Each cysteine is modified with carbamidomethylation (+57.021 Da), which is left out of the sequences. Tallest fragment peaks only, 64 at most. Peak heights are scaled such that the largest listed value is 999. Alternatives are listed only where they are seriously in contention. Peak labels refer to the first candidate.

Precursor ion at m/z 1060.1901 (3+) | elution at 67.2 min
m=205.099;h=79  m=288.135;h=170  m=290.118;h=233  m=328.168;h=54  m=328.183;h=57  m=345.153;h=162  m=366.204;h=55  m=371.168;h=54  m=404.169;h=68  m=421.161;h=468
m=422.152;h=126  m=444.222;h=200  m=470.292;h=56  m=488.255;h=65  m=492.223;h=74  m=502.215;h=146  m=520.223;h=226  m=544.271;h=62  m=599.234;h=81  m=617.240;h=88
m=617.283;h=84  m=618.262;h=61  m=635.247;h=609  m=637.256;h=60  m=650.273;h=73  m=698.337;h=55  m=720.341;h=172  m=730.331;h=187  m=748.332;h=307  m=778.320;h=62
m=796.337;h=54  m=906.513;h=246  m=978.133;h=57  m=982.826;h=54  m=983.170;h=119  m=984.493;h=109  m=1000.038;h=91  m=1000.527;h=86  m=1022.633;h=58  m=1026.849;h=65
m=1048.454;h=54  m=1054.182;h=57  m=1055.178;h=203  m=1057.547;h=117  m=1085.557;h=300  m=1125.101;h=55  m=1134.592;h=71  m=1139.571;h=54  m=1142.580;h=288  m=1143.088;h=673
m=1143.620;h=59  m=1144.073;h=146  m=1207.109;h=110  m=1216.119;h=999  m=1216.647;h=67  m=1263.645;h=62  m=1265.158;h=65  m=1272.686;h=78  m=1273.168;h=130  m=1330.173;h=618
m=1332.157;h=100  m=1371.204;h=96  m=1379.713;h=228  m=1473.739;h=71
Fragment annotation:
y10	1022.633
y18++	906.513
y22++	1085.557
y23++	1142.580
y24++	1216.119
y25++	1272.686
y26++	1330.173
y27++	1379.713
y29++	1473.739
y29+++	982.826
b3	290.118
b4	421.161
b5	520.223
b6	635.247
b7	748.332
y24-H2O++	1207.109
y25-H2O++	1263.645
y27-NH3++	1371.204
b5-H2O	502.215
b6-H2O	617.240
b7-H2O	730.331
b10-H2O	1048.454
a2	205.099
a7	720.341
precursor-H2O+++	1054.182
internal GMV	288.135
internal VDI	328.183
y23++ isotope	1143.088
Candidate: TMGMVDIFNGDADLSGMTGSRGLVLSGVLHK (prob. 90%)
Modifications: none | Elemental formula: C135H224N38O44S3 | Monoisotopic mass: 3177.5621 Da | Mass error: -4.3 ppm | Share of listed intensity explained: 68% | From protein: Serpin B3 (SERPINB3, P29508) | Order not shown by the fragments: T1-M2, G10-D13, L14-R21, G22-K31

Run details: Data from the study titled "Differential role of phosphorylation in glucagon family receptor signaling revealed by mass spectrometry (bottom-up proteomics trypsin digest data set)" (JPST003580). The sample comes from Homo sapiens. The sample: strain: FreeStyle 293-F; material: cells; treatment: vehicle (DMSO); time: 10 min. Enzymatic digestion was performed using trypsin.